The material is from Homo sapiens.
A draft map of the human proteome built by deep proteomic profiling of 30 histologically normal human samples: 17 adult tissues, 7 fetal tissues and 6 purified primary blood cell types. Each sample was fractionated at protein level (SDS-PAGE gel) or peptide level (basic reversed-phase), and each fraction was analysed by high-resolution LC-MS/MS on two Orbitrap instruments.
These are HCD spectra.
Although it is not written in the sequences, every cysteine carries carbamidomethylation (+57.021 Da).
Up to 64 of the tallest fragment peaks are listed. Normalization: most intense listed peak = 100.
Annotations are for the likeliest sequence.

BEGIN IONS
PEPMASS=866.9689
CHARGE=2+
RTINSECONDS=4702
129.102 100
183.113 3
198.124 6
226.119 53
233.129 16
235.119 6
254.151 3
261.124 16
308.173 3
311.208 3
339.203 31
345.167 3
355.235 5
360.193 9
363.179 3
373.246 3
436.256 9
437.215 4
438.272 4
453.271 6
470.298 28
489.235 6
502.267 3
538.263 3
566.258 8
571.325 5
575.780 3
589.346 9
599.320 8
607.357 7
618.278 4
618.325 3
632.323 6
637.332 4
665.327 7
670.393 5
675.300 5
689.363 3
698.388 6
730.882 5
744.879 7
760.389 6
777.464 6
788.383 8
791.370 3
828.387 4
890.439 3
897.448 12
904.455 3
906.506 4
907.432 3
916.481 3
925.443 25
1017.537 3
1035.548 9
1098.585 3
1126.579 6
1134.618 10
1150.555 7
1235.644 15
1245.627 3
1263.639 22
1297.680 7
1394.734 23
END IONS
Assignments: y3 (373.246); y4 (470.298); y5 (607.357); y7 (777.464); y8 (906.506); y9 (1035.548); y10 (1134.618); y11 (1297.680); y12 (1394.734); b3 (339.203); b4 (436.256); b5 (599.320); b6 (698.388); b10 (1126.579); b11 (1263.639); b11^2 (632.323); b13^2 (744.879); y3-H2O (355.235); y4-NH3 (453.271); y9-H2O (1017.537); y12-NH3^2 (689.363); b11-H2O (1245.627); a2 (183.113); a3 (311.208); a5 (571.325); a6 (670.393); a10 (1098.585); a11 (1235.644); internal-GLH (308.173); internal-PYV (360.193); internal-HPQ (363.179); internal-EGLH (437.215); internal-PYVE (489.235); internal-PYVEE (618.278); internal-PYVEEG (675.300)
Best match: [-17.0265]-QVKPYVEEGLHPQII (prob. 0.99)
Calculated monoisotopic mass: 1731.9196 Da; Matched intensity: 46%; Cleavages seen: 10 of 14; Organism: Homo sapiens